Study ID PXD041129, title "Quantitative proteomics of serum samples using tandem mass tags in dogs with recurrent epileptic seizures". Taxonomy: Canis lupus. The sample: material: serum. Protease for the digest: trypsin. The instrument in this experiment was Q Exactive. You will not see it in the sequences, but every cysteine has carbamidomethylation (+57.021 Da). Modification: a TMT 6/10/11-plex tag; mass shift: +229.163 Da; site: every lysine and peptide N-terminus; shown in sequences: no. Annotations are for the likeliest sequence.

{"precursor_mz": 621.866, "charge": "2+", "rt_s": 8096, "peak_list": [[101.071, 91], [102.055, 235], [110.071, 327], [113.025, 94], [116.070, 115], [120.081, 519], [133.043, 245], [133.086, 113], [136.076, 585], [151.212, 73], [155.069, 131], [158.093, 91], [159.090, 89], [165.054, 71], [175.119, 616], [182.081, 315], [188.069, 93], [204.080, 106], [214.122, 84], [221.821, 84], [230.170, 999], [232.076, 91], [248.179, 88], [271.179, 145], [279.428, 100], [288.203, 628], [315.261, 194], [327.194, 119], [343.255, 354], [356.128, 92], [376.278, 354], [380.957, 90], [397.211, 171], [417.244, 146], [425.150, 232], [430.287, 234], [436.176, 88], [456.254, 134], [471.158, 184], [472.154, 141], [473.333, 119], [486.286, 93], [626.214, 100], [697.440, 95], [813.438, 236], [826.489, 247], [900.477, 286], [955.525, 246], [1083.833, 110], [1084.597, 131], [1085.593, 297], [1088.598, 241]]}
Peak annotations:
- 102.06: imm(E)
- 158.09: y1-17
- 175.12: y1
- 230.17: intact tag
- 271.18: y2-17
- 288.20: y2
- 315.26: a1
- 343.26: b1
- 417.24: y3
- 430.29: b2
- 697.44: b5
- 813.44: y7
- 826.49: b6
- 900.48: y8
- 955.53: b7
Match: LSPLGEELR
Assignment confidence: confident
Modified residues: only the fixed ones; Elemental formula: C52[13C]4H96N13[15N]O17; Explained intensity: 44%; Cleavages seen: 6 of 8; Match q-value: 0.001; Protein: Apolipoprotein A-I (APOA1, A0A8C0Q1U9); Location: 164-172; Organism: Canis lupus; Precursor neutral mass: 1241.717 Da